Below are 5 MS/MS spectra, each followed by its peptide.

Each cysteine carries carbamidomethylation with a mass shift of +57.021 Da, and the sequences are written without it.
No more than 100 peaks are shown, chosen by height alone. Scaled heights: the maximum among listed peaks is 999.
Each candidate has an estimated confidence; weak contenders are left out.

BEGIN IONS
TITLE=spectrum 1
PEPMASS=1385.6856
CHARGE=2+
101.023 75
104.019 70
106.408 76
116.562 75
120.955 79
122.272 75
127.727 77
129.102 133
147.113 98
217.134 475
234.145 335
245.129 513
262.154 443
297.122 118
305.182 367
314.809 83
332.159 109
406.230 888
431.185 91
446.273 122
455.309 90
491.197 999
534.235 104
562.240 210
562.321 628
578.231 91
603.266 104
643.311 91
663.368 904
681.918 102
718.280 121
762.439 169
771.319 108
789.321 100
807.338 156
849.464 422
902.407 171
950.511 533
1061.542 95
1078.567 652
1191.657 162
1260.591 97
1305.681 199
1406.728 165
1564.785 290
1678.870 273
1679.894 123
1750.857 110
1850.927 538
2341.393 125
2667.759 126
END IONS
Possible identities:
* GTSPFMDALTANGTTNIQTSVTGVTASK | 99%
Elemental formula: C116H192N32O44S
Calculated monoisotopic mass: 2769.3491 Da
Precursor mass error: +2.7 ppm
Cleavages seen: 16 of 27
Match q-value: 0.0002
Protein match: Chromodomain Y-like protein (CDYL, Q9Y232)
Stretches of unproven order: G1-A8, T10-A11, N12-T14, G23-V24
Peaks accounted for:
147.113: y1
234.145: y2
305.182: y3
406.230: y4
562.321: y6
663.368: y7
762.439: y8
849.464: y9
950.511: y10
1078.567: y11
1191.657: y12
1305.681: y13
1406.728: y14
1678.870: y17
1850.927: y19
807.338: b8
129.102: y1-H2O
1061.542: y11-NH3
603.266: b6-H2O
718.280: b7-H2O
789.321: b8-H2O
902.407: b9-H2O
217.134: int. PF-CO
245.129: int. PF
332.159: int. SPF
491.197: int. PFMD

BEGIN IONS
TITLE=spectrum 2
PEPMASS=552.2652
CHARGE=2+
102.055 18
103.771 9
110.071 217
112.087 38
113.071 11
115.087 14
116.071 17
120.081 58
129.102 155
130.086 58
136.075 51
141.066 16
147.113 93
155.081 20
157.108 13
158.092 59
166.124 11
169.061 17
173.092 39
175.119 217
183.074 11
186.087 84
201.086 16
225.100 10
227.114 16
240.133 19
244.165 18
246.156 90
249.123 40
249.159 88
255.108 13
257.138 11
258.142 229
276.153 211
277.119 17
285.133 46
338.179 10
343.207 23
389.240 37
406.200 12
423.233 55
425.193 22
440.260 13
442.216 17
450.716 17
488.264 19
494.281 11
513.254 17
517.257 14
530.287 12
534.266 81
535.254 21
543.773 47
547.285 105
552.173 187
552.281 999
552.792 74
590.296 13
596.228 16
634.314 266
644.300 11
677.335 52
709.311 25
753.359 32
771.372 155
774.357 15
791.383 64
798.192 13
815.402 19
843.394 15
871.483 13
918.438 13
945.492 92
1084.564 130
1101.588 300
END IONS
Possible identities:
* ANFHSATEAR | 99%
Elemental formula: C46H70N16O16
Calculated monoisotopic mass: 1102.5156 Da
Precursor mass error: +0.3 ppm
Cleavages seen: 6 of 9
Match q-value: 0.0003
Protein match: PC-esterase domain-containing protein 1B (PCED1B, Q96HM7)
Stretches of unproven order: A1-N2, A6-E8
Peaks accounted for:
175.119: y1
246.156: y2
547.285: y5
634.314: y6
771.372: y7
918.438: y8
186.087: b2
157.108: y1-H2O
753.359: y7-H2O
450.716: y8-H2O^2+
169.061: b2-NH3
158.092: a2
102.055: imm(E)
110.071: imm(H)
112.087: imm(R-NH3)
120.081: imm(F)

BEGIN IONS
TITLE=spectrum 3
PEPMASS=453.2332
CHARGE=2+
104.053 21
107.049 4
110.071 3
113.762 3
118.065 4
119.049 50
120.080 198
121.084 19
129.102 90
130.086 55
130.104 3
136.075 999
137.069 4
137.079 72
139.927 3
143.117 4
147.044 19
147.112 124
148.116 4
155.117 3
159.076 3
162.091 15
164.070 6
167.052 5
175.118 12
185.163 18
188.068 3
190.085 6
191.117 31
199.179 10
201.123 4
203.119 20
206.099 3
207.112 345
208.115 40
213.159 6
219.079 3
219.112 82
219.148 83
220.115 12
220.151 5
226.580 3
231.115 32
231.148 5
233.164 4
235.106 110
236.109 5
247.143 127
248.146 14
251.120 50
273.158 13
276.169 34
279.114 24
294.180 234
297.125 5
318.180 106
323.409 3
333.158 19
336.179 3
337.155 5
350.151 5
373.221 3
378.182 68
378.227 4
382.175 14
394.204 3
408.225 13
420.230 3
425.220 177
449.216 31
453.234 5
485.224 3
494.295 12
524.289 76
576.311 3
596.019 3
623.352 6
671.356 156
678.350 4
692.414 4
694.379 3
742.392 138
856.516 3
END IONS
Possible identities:
* YAFVMFK | 99%
Elemental formula: C46H64N8O9S
Calculated monoisotopic mass: 904.4517 Da
Precursor mass error: +0.2 ppm
Cleavages seen: 6 of 6
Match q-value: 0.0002
Protein match: RNA-binding protein 12B (RBM12B, Q8IXT5)
Stretches of unproven order: none
Peaks accounted for:
147.112: y1
294.180: y2
425.220: y3
524.289: y4
671.356: y5
336.179: y5^2+
742.392: y6
235.106: b2
382.175: b3
129.102: y1-H2O
130.086: y1-NH3
276.169: y2-H2O
207.112: a2
453.234: parent^2+
191.117: int. AF-CO
203.119: int. VM-CO
219.112: int. AF
219.148: int. FV-CO
231.115: int. VM
247.143: int. FV
251.120: int. MF-CO
279.114: int. MF
318.180: int. AFV
378.182: int. FVM
104.053: imm(M)
120.080: imm(F)
136.075: imm(Y)
121.084: imm(F) 13C
130.104: y1-H2O 13C
137.079: imm(Y) 13C
148.116: y1 13C
208.115: a2 13C
220.115: int. AF 13C
220.151: int. FV-CO 13C
236.109: b2 13C
248.146: int. FV 13C

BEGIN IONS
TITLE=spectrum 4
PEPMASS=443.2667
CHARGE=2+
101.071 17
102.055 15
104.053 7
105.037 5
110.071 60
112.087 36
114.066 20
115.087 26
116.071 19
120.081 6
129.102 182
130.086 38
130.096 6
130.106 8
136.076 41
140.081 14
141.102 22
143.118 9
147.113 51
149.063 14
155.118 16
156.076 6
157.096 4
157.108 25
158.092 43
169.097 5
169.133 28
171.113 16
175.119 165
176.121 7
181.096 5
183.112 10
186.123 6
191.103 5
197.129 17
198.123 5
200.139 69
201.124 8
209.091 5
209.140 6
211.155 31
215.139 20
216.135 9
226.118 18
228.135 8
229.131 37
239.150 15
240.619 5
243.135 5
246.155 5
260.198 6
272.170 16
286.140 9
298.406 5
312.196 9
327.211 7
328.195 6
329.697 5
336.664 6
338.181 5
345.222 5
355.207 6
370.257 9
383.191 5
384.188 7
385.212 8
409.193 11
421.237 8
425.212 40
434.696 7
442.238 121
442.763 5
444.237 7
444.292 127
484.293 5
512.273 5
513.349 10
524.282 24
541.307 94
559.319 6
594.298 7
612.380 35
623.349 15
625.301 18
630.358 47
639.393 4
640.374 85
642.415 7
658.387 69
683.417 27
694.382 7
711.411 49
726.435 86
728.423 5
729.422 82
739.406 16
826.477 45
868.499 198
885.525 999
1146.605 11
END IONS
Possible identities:
* RVADVVAR | 99%
Elemental formula: C37H68N14O11
Calculated monoisotopic mass: 884.5192 Da
Precursor mass error: -0.4 ppm
Cleavages seen: 6 of 7
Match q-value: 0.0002
Protein match: Torsin-4A (TOR4A, Q9NXH8)
Stretches of unproven order: D4-V5
Peaks accounted for:
175.119: y1
246.155: y2
345.222: y3
559.319: y5
630.358: y6
729.422: y7
327.211: b3
541.307: b5
640.374: b6
711.411: b7
157.108: y1-H2O
158.092: y1-NH3
229.131: y2-NH3
328.195: y3-NH3
239.150: b2-NH3
425.212: b4-NH3
524.282: b5-NH3
623.349: b6-NH3
694.382: b7-NH3
612.380: a6
683.417: a7
885.525: parent
286.140: int. VAD
112.087: imm(R-NH3)
176.121: y1 13C

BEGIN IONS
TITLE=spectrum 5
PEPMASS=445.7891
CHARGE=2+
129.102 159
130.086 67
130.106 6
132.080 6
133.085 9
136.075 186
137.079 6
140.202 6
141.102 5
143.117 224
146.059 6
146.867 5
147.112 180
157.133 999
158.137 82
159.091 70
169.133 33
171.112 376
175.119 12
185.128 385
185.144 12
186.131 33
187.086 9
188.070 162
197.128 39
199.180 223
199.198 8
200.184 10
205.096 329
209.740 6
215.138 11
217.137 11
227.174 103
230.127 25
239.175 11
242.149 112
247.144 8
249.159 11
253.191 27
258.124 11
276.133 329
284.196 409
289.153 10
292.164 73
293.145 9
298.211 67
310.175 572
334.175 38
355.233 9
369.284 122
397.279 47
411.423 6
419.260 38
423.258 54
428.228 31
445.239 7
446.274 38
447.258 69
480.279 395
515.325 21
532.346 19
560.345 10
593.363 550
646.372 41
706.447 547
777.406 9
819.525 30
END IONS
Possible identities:
* ALILGIYK | 99%
Elemental formula: C44H75N9O10
Calculated monoisotopic mass: 889.5637 Da
Precursor mass error: -0.0 ppm
Cleavages seen: 7 of 7
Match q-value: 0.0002
Protein match: RAS guanyl-releasing protein 2 (RASGRP2, Q7LDG7)
Stretches of unproven order: none
Peaks accounted for:
147.112: y1
310.175: y2
423.258: y3
480.279: y4
593.363: y5
706.447: y6
819.525: y7
185.128: b2
298.211: b3
129.102: y1-H2O
130.086: y1-NH3
292.164: y2-H2O
293.145: y2-NH3
157.133: a2
143.117: int. LG-CO
171.112: int. LG
199.180: int. LI-CO
227.174: int. LI
284.196: int. ILG
334.175: int. GIY
397.279: int. LILG
447.258: int. LGIY
136.075: imm(Y)
130.106: y1-H2O 13C
137.079: imm(Y) 13C
158.137: a2 13C
186.131: b2 13C
200.184: int. LI-CO 13C

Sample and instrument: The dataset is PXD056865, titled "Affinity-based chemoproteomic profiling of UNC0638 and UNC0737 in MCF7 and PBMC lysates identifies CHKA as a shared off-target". Species sampled: Homo sapiens. The sample was digested using trypsin. Instrument used: Q Exactive. Fragment m/z values are singly charged equivalents where a charge could be assigned, and as recorded otherwise.